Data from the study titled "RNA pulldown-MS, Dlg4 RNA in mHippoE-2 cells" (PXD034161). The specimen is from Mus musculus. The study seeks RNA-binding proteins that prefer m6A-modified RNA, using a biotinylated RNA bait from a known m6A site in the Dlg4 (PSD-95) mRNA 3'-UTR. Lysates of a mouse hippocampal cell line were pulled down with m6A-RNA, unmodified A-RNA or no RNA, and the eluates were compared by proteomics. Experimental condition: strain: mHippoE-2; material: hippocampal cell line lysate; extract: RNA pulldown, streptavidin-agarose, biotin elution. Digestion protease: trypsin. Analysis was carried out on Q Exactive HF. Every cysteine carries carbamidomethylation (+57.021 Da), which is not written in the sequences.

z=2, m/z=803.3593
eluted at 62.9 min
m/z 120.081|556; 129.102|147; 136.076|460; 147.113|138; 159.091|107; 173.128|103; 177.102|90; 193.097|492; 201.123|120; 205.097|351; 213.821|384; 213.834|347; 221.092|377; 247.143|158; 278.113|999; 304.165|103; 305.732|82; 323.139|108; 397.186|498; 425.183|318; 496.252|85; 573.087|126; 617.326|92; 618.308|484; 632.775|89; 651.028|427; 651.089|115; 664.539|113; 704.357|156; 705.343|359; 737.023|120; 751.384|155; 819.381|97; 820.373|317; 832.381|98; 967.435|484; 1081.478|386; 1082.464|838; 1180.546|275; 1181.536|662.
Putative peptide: GYGFVDFDSPSSAQ[+0.9840]K - 95%
Chemical formula: C72H100N16O26; Theoretical neutral mass: 1604.6995 Da; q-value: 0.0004; Taxon: Mus musculus; Observed mass: 1604.704 Da
Ion assignments:
120.081: F immonium
129.102: y1-H2O
136.076: Y immonium
147.113: y1
177.102: internal GF-CO
193.097: a2
205.097: internal GF
221.092: b2
247.143: internal FV
278.113: b3
304.165: internal GFV
397.186: a4
425.183: b4
618.308: y6
705.343: y7
820.373: y8
967.435: y9
1082.464: y10
1181.536: y11